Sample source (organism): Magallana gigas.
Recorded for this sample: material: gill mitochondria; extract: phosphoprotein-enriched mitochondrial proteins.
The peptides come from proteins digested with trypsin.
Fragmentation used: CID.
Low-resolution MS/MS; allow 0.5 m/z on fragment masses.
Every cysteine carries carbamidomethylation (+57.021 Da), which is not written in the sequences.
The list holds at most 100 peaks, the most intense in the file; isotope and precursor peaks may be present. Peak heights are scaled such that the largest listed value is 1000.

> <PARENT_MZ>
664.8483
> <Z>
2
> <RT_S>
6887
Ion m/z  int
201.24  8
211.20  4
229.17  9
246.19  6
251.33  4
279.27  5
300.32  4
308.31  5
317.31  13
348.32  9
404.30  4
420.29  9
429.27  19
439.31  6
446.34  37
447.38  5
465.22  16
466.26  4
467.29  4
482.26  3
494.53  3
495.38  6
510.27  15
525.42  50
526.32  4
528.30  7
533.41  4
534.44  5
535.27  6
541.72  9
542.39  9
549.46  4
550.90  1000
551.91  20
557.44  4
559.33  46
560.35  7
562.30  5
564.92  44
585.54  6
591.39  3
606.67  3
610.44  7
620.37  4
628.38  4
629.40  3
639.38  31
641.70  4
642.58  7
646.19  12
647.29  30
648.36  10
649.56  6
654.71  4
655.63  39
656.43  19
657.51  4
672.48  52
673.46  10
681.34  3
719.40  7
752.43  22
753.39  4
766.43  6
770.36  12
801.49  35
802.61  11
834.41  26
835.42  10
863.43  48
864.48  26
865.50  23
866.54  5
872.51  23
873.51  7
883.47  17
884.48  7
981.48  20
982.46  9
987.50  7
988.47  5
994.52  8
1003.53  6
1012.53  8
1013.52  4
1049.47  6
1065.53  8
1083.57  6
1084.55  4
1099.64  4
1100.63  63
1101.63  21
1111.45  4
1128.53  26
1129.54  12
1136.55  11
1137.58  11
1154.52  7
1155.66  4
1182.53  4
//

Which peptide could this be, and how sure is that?
EVPMAEIIEAAR
How sure: confident

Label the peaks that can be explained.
[(446.34, "y4"), (559.33, "y5"), (672.48, "y6"), (801.49, "y7"), (872.51, "y8"), (1100.63, "y10"), (550.90, "y10²⁺"), (639.38, "b6-H2O"), (752.43, "b7-H2O"), (447.38, "y4 M+1"), (560.35, "y5 M+1"), (673.46, "y6 M+1"), (753.39, "b7-H2O M+1"), (802.61, "y7 M+1"), (873.51, "y8 M+1"), (1101.63, "y10 M+1")]

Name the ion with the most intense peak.
The ion y10²⁺ accounts for m/z 550.90: the last 10 residues (PMAEIIEAAR), charge 2+.

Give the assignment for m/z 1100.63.
That's y10 at m/z 1100.63, in other words the last 10 residues (PMAEIIEAAR), charge 1+.